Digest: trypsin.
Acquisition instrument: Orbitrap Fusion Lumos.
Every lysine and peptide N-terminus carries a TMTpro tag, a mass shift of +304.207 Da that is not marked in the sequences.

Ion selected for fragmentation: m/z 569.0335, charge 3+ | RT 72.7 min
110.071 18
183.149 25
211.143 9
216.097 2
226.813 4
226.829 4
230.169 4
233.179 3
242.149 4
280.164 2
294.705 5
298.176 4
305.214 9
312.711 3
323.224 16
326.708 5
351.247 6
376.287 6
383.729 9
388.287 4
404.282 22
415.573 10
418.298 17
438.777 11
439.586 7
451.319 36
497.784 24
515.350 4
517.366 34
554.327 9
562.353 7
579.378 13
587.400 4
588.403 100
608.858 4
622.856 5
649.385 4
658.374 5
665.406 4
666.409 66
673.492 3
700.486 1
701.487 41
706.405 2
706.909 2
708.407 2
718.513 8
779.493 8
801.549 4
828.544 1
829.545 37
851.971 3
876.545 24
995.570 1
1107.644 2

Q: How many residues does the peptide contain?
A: The peptide has 10 residues.

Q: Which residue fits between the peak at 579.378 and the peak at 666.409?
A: The gap is 87.031, which matches serine (S), residue mass 87.032.

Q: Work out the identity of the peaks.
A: 451.319 y1 +K, 579.378 y2 +Q, 666.409 y3 +S, 779.493 y4 +I, 876.545 y5 +P, 438.777 y5++, 404.282 b1 +V, 517.366 b2 +I, 588.403 b3 +A, 701.487 b4 +L, 829.545 b5 +Q, 562.353 y2-NH3, 649.385 y3-NH3, 376.287 a1, 673.492 a4, 801.549 a5, 183.149 int. PI-CO, 211.143 int. PI, 216.097 int. SQ, 242.149 int. LQ, 280.164 int. PIS-H2O, 298.176 int. PIS, 305.214 cleaved tag

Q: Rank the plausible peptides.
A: VIALQPISQK, 99%